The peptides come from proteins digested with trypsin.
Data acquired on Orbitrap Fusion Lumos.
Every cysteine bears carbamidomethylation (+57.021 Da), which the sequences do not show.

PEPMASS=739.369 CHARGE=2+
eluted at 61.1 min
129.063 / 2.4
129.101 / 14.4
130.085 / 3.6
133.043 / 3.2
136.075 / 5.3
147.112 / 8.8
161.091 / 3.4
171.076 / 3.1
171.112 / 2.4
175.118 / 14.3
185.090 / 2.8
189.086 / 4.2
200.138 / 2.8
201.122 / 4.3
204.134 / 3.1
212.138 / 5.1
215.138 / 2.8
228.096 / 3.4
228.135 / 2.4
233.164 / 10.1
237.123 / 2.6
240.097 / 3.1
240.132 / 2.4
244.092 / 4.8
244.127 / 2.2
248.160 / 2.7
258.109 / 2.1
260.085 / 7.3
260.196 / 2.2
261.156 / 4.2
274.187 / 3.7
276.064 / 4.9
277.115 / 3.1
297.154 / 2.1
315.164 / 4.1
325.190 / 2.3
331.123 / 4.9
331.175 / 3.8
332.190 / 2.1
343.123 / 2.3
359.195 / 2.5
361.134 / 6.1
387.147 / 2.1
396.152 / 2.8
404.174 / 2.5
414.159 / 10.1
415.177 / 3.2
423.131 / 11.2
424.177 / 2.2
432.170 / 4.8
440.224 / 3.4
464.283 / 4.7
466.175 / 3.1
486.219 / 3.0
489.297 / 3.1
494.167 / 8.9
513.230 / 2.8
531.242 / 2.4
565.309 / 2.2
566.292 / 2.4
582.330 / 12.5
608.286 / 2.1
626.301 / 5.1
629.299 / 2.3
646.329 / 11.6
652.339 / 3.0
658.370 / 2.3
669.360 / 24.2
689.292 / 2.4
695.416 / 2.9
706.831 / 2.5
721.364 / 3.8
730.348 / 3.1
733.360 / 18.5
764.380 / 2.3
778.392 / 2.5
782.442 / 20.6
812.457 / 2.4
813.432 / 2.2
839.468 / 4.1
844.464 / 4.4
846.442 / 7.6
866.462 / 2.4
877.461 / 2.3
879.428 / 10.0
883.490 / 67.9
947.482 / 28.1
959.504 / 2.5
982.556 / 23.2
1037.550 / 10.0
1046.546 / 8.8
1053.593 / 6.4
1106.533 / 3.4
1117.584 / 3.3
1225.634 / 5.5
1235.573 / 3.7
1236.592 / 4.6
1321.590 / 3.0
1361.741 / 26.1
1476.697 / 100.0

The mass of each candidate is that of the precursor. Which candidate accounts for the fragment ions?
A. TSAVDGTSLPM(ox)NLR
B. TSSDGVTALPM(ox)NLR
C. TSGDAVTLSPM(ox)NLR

Answer: C, TSGDAVTLSPM(ox)NLR.

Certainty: near certain, 99%
Interpreted peaks: 161.09 = a2, 171.08 = b2-H2O, 175.12 = y1, 189.09 = b2, 228.10 = b3-H2O, 343.12 = b4-H2O, 361.13 = b4, 404.17 = a5, 414.16 = b5-H2O, 432.17 = b5, 513.23 = b6-H2O, 531.24 = b6, 582.33 = y5-CH4SO, 629.30 = y5-NH3, 646.33 = y5, 669.36 = y6-CH4SO, 730.35 = precursor-H2O^2, 733.36 = y6, 782.44 = y7-CH4SO, 846.44 = y7, 883.49 = y8-CH4SO, 947.48 = y8, 982.56 = y9-CH4SO, 1046.55 = y9, 1053.59 = y10-CH4SO, 1117.58 = y10